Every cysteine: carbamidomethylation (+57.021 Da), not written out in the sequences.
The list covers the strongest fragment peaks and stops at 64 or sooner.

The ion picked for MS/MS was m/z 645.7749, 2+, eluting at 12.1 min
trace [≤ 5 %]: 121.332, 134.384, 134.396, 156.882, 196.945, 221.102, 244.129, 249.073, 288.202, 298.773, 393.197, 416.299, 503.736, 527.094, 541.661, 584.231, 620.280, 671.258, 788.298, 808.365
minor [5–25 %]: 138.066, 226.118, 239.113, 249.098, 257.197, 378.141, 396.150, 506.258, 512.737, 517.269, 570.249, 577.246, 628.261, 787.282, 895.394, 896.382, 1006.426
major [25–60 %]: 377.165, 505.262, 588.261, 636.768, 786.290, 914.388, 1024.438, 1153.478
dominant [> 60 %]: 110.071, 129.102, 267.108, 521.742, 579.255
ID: HEESTSDKKDD, 99%
Monoisotopic mass: 1289.5372 Da
Share of listed intensity explained: 79%
Bonds covered: 10 of 10
Protein's organism: Homo sapiens
Precursor neutral mass: 1289.535 Da
Residues whose order the peaks leave open: none
Interpreted peaks:
249.073,y2 +DD
377.165,y3 +K
505.262,y4 +K
620.280,y5 +D
808.365,y7 +TS
895.394,y8 +S
1024.438,y9 +E
1153.478,y10 +E
577.246,y10^2
267.108,b2 +HE
396.150,b3 +E
584.231,b5 +ST
671.258,b6 +S
786.290,b7 +D
914.388,b8 +K
521.742,b9^2 +K
579.255,b10^2 +D
1006.426,y9-H2O
249.098,b2-H2O
378.141,b3-H2O
896.382,b8-H2O
512.737,b9-H2O^2
570.249,b10-H2O^2
239.113,a2
636.768,parent-H2O^2
244.129,internal-DK
257.197,internal-KK
110.071,Imm-H

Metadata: Species sampled: Homo sapiens. Experimental condition: material: primary fallopian tube epithelial cells. The peptide ions were fragmented by HCD.